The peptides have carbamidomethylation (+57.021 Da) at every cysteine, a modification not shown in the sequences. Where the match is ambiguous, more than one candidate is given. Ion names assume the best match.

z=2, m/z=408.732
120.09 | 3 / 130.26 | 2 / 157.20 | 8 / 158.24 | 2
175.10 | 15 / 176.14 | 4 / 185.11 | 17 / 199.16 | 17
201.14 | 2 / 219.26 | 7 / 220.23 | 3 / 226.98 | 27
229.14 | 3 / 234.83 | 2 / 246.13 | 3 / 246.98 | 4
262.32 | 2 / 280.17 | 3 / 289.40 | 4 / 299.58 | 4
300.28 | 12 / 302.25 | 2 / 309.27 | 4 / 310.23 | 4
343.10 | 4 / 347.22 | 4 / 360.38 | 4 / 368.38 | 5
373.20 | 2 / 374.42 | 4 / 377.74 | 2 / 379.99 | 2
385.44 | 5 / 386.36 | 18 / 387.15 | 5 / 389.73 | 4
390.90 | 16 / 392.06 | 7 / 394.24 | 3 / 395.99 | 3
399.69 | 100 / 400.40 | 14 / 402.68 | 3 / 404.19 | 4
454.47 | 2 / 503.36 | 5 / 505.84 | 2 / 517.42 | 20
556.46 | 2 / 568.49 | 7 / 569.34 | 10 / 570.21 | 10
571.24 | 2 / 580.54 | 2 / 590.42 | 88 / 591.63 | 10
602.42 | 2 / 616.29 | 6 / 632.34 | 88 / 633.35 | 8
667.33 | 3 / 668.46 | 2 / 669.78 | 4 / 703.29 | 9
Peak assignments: {"175.10": "y_1+ +R", "246.13": "y_2+ +A", "347.22": "y_3+ +T", "404.19": "y_4+ +G", "517.42": "y_5+ +L", "632.34": "y_6+ +D", "703.29": "y_7+ +A", "185.11": "b_2+ +LA", "300.28": "b_3+ +D", "229.14": "y_2-NH3+", "399.69": "precursor-H2O++", "633.35": "y_6+ 13C"}
Top candidate: LADLGTAR
Est. probability: 99%
Modified residues: none; Molecular formula: C34H61N11O12; Theoretical neutral mass: 815.4501 Da; Share of listed intensity explained: 44%; Cleavages seen: 7 of 7; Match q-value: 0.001

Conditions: The sample was taken from Oryza sativa. The sample: material: undifferentiated cultured cells; extract: tryptic digest; fraction: SCX fraction 2. The digest was prepared with trypsin. Instrument: LTQ Orbitrap. Low-resolution MS/MS; allow 0.5 m/z on fragment masses.